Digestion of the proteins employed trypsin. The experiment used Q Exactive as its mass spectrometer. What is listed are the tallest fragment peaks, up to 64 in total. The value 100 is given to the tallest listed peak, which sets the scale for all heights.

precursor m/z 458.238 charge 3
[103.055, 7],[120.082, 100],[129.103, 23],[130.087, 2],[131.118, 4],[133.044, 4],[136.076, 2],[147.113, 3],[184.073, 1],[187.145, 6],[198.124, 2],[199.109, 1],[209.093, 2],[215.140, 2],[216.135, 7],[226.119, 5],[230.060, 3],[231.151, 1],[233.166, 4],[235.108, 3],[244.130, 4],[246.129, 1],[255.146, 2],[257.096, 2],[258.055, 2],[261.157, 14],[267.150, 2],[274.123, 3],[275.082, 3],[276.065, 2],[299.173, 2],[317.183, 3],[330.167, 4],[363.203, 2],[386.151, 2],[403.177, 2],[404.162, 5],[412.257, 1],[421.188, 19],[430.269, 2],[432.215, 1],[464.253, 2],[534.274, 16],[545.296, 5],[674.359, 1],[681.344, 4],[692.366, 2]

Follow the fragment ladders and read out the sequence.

Precursor m/z 458.238 at 3+ works out to 1371.692 Da neutral mass.

y series, C-terminal end first, starting from the mass of water plus a proton (19.018):
y1 147.113: +128.095 = K
y2 261.157: +114.044 = N
y3 421.188: +160.031 = C(+57.02)
y4 534.274: +113.086 = L/I
y5 681.344: +147.070 = F
Gap from the last y ion to MH+: 691.36 = a gap that this step does not resolve

Starting from a proton (1.007), the b series reads from the N-terminus:
b2 216.135: +215.128 = a gap (could be K + S, in either order)
b3 317.183: +101.048 = T
b4 430.269: +113.086 = L/I
b5 545.296: +115.027 = D
b6 692.366: +147.070 = F

Sequence with mass gaps: [215.128]TLDFFLC[+57.0215]NK. Leu and Ile weigh the same, so both are written L.

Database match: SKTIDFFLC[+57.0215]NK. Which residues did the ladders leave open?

215.128 Da is SK, whose residues add up to 215.127.
Calculated mass 1371.686 Da; observed 1371.692 Da.

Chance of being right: 99%
Peak labels: imm. F = 120.082 | y1-H2O = 129.103 | y3 = 421.188 | y4 = 534.274 | y2 = 261.157 | b2 = 216.135 | internal TI-CO = 187.145 | y3-NH3 = 404.162 | b5 = 545.296 | imm. C(cam) = 133.044 | internal TID = 330.167 | y5 = 681.344 | y2-NH3 = 244.130 | internal LC[+57.0215] = 274.123 | internal C[+57.0215]N = 275.082 | y1 = 147.113 | b3 = 317.183 | b2-H2O = 198.124 | b3-H2O = 299.173 | y1-NH3 = 130.087 | internal TI = 215.140 | b6 = 692.366 | y3-H2O = 403.177 | b4 = 430.269 | b6-H2O = 674.359 | b4-H2O = 412.257 | internal LC[+57.0215]-CO = 246.129 | b2-NH3 = 199.109